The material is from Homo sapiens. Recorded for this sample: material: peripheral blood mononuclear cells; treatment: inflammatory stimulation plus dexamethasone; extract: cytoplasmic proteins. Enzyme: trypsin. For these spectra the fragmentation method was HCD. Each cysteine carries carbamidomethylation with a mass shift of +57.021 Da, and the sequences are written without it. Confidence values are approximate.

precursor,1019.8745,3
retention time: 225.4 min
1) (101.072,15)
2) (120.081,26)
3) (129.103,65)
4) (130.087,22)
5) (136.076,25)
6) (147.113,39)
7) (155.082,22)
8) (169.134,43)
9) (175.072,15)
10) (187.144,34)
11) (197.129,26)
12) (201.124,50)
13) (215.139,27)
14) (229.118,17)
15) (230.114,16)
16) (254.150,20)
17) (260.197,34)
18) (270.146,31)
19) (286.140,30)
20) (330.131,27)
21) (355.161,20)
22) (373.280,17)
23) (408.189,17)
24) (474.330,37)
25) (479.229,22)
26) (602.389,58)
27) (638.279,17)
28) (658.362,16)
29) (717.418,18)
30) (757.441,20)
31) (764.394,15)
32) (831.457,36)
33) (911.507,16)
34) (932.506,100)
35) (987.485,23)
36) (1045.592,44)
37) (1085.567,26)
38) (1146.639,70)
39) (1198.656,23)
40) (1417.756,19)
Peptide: SSLGPVGLDKMLVDDIGDVTITNDGATILK (secure, 99%)
PTMs: none; Theoretical neutral mass: 3056.5951 Da; Explained intensity: 82%; Cleavages seen: 15 of 29; Protein's organism: Homo sapiens; Measured neutral mass: 3056.602 Da
Ion assignments:
y9	932.506
y11	1146.639
y1-18	129.103
y6	602.389
internal SL	201.124
y10	1045.592
internal PV-28	169.134
y1	147.113
y4	474.330
y8	831.457
y3^2	187.144
y2	260.197
b3-18	270.146
internal GLD	286.140
internal TI	215.139
internal VDD	330.131
internal PV	197.129
b11	1085.567
b12	1198.656
y1-17	130.087
internal GP	155.082
internal GPV	254.150
y14	1417.756
y7	717.418
internal LD	229.118
y3	373.280
internal GAT	230.114
b15^2	764.394
b2	175.072